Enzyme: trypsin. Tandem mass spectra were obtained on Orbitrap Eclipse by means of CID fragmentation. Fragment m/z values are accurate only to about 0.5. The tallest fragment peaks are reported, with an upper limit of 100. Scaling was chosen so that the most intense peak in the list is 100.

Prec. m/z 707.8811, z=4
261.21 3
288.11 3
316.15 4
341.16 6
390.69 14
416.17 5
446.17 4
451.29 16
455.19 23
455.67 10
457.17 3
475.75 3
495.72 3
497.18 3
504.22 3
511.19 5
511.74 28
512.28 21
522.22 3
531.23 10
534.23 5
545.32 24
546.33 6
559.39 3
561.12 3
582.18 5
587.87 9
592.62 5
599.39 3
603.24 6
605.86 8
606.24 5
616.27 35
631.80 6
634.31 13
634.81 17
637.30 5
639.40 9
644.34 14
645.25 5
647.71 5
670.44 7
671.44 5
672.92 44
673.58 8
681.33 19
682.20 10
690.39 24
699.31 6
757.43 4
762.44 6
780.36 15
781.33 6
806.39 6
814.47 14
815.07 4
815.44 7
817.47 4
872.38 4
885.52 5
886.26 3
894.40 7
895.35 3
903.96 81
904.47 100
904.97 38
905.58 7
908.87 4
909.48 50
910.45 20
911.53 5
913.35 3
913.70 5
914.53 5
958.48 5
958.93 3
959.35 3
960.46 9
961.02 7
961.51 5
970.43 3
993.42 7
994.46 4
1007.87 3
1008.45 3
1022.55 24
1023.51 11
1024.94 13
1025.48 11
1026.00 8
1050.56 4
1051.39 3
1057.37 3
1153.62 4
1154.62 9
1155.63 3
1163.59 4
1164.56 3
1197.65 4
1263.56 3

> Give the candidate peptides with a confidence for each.
(+304.21)-NDFVELPENPEDLVVGLVEQLR
Estimated probability: 99%

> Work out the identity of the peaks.
y2 +LR = 288.11; y3 +Q = 416.17; y4 +E = 545.32; y5 +V = 644.34; y6 +L = 757.43; y7 +G = 814.47; y16²⁺ = 904.47; y17²⁺ +L = 960.46; y18²⁺ +E = 1024.94; b2 +(+304.21)-ND = 534.23; b3 +F = 681.33; b4 +V = 780.36; b4²⁺ = 390.69; b5 +E = 909.48; b5²⁺ = 455.19; b6 +L = 1022.55; b6²⁺ = 511.74; b14²⁺ = 958.48; b4-H2O = 762.44; y4 13C = 546.33; y5 13C = 645.25; b3 13C = 682.20; b4 13C = 781.33; b5 13C = 910.45; b6 13C = 1023.51

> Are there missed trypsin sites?
Zero missed sites.

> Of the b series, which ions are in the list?
b2, b3, b4, b5, b6 and b14.

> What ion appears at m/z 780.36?
m/z 780.36 is assigned as b4, that is, the first 4 residues (NDFV), charge 1+.